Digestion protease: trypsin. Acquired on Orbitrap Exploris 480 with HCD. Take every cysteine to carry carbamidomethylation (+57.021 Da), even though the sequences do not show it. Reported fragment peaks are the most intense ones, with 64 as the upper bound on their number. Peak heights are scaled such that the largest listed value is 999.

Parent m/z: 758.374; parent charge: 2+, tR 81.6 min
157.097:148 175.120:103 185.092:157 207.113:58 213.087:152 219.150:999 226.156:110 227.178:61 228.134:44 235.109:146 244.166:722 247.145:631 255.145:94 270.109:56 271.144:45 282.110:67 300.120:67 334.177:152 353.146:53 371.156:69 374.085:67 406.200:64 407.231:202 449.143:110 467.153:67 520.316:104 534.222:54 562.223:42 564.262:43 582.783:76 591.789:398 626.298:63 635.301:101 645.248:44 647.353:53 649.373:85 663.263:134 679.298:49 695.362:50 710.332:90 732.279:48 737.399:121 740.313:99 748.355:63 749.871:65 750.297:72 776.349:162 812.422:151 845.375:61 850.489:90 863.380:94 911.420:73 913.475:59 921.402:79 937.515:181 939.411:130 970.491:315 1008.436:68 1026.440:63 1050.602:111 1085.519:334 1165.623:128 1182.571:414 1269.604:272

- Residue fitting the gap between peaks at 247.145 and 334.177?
  With a residue mass of 87.032, serine (S) matches the gap of 87.032.

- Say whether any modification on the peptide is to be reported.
  No reportable modification.

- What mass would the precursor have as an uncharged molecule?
  In daltons, 1514.733, from (m/z − 1.00728) × 2.

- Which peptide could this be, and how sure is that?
  * VFSPDGTYELYPK [99%]

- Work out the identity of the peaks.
  219.150 a2; 244.166 y2; 247.145 b2; 1182.571 y10; 591.789 y10²⁺; 1085.519 y9; 970.491 y8; 1269.604 y11; 407.231 y3; 185.092 internal SP; 334.177 b3; 213.087 internal PD; 812.422 y6; 157.097 internal SP-CO; 235.109 internal FS; 663.263 internal PDGTYE; 226.156 y2-H2O; 520.316 y4; 635.301 y11²⁺; 582.783 y10-H2O²⁺; 371.156 internal PDGT; 300.120 internal SPD; 282.110 internal SPD-H2O; 406.200 internal YEL; 626.298 y11-H2O²⁺; 913.475 y7; 207.113 internal FS-CO; 270.109 internal PDG; 534.222 internal PDGTY

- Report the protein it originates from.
  Phenylalanine--tRNA ligase beta subunit (FRSB, E0D4V7), residues 288 to 300.

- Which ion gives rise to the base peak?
  Peak m/z 219.150 -> a2: the first 2 residues (VF), charge 1+, minus CO.

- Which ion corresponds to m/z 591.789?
  What appears at m/z 591.789 is y10²⁺, namely the last 10 residues (PDGTYELYPK), charge 2+.